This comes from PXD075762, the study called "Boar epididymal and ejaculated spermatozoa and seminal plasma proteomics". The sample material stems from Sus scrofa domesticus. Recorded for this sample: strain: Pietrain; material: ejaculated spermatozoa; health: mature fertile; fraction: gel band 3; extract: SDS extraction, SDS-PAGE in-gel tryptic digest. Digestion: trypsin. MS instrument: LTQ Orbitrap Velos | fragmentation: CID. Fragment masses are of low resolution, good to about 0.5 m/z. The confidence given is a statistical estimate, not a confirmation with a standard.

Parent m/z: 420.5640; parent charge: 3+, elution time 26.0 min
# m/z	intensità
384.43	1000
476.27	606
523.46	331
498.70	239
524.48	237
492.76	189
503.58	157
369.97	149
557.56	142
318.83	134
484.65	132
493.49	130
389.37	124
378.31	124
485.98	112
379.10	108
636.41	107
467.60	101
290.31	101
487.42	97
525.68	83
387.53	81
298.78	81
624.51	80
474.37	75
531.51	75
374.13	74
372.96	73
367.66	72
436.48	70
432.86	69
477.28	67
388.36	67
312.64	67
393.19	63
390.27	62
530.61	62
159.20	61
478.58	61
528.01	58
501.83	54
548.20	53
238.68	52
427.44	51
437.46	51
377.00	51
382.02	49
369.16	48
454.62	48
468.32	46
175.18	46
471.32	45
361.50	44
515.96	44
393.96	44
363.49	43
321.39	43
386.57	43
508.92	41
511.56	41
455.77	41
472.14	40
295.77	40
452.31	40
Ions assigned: 175.18 -> y1 +R; 290.31 -> y2 +D; 389.37 -> y3 +V; 476.27 -> y4 +S; 636.41 -> y5 +C[Carbamidomethyl]; 318.83 -> y5²⁺; 523.46 -> b5; 624.51 -> b6 +T; 485.98 -> b9²⁺ +C[Carbamidomethyl]SV; 557.56 -> y10-H2O²⁺; 477.28 -> y4 13C
Assignment: KPLIATC[Carbamidomethyl]SVDR, confident, 99%
Molecular formula: C53H94N16O17S; Calculated mass: 1258.6704 Da; Precursor error: -0.1 ppm; Explained intensity: 27%; Bonds covered: 6 of 10; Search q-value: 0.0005; Measured neutral mass: 1258.670 Da